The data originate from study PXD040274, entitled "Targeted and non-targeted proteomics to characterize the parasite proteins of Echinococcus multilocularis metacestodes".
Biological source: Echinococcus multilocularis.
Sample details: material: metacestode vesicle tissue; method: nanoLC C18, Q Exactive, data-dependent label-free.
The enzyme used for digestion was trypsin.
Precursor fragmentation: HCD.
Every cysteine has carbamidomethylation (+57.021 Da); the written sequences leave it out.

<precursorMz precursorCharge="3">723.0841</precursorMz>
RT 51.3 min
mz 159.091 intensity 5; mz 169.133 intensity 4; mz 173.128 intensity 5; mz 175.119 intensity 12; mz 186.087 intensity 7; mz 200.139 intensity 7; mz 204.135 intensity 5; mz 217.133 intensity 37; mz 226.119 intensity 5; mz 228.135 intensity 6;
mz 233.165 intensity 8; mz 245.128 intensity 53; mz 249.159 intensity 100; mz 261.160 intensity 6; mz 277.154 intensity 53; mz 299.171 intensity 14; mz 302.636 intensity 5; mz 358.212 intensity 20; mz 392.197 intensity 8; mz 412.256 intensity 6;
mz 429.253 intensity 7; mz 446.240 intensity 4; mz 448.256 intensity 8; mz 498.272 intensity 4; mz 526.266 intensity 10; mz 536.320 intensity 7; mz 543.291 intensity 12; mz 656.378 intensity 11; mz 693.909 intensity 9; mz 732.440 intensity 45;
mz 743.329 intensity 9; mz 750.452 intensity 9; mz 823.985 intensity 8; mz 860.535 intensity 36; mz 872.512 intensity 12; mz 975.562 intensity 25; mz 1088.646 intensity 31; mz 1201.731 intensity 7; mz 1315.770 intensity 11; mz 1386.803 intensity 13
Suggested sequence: YLFPFIANIIDKPVTLFR
Conf.: very high
Runners-up: none found
Calculated monoisotopic mass: 2166.2241 Da | Precursor mass error: +2.9 ppm | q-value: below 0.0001 | From protein: XK-related protein (EmuJ_000096100, A0A087VYK4) | Residues: 451-468 | Measured neutral mass: 2166.230 Da
Assigned peaks: 175.119 y1, 536.320 y4, 732.440 y6, 860.535 y7, 975.562 y8, 1088.646 y9, 1201.731 y10, 1315.770 y11, 1386.803 y12, 693.909 y12(2+), 750.452 y13(2+), 823.985 y14(2+), 872.512 y15(2+), 277.154 b2, 358.212 y6-17(2+), 249.159 a2, 186.087 internal AN, 200.139 internal NI-28, 217.133 internal FP-28, 228.135 internal NI, 233.165 internal LF-28, 245.128 internal FP, 261.160 internal LF, 299.171 internal IAN, 392.197 internal FPF, 412.256 internal IANI, 446.240 internal FIAN, 543.291 internal PFIAN, 656.378 internal PFIANI